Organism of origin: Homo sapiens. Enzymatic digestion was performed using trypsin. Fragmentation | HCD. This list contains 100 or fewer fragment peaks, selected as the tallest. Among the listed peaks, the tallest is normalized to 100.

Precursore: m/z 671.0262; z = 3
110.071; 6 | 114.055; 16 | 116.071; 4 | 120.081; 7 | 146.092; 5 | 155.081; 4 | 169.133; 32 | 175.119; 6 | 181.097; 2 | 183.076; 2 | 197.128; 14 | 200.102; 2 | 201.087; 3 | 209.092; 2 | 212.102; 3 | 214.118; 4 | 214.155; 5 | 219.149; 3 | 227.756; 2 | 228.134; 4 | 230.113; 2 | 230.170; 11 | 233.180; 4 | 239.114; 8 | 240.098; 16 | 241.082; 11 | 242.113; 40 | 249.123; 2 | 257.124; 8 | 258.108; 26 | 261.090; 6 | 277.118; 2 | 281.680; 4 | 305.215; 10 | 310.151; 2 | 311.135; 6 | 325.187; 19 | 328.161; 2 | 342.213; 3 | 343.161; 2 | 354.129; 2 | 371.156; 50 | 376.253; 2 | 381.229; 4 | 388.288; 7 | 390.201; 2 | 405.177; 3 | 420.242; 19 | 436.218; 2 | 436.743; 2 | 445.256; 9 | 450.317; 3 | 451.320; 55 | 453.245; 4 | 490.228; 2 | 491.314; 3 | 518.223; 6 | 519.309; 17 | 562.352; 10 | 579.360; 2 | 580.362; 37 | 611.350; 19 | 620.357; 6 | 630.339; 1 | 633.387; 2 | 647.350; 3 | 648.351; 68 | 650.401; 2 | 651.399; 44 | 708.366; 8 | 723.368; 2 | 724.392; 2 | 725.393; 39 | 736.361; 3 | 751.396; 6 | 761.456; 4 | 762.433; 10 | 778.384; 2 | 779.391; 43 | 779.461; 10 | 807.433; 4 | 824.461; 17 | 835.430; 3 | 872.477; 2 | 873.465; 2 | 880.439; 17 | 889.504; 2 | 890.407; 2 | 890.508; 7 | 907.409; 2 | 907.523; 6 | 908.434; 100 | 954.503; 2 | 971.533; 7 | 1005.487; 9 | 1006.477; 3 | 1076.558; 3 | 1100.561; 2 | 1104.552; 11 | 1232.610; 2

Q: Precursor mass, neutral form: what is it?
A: Take the m/z, subtract 1.00728, multiply what remains by 3, and you get 2010.057 Da.

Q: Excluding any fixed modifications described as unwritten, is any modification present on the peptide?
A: Yes, record a TMTpro tag on the N-terminus and a TMTpro tag on K12.

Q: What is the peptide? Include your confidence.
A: (tmtpro)-DVEMEPVQQAEK(tmtpro)
Reliability: very strong
Other candidates: none close

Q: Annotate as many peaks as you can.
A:
451.320 → y1
580.362 → y2
651.399 → y3
779.461 → y4
907.523 → y5
420.242 → b1
519.309 → b2
648.351 → b3
779.391 → b4
908.434 → b5
1005.487 → b6
1104.552 → b7
1232.610 → b8
562.352 → y2-H2O
281.680 → y2-H2O++
633.387 → y3-H2O
762.433 → y4-NH3
381.229 → y4-H2O++
889.504 → y5-H2O
445.256 → y5-H2O++
630.339 → b3-H2O
491.314 → a2
620.357 → a3
751.396 → a4
880.439 → a5
1076.558 → a7
169.133 → int. PV-CO
183.076 → int. AE-H2O
197.128 → int. PV
200.102 → int. QA
201.087 → int. AE
228.134 → int. VQ
257.124 → int. QQ
261.090 → int. EM
325.187 → int. PVQ
328.161 → int. QQA
453.245 → int. PVQQ
305.215 → whole tag

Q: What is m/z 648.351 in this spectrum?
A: m/z 648.351 represents b3, namely the first 3 residues (DVE), charge 1+.

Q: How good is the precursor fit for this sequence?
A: Error -1.1 ppm vs. calculated m/z 671.0269.

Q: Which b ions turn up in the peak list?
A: b1, b2, b3, b4, b5, b6, b7 and b8.

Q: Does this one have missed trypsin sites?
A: None present.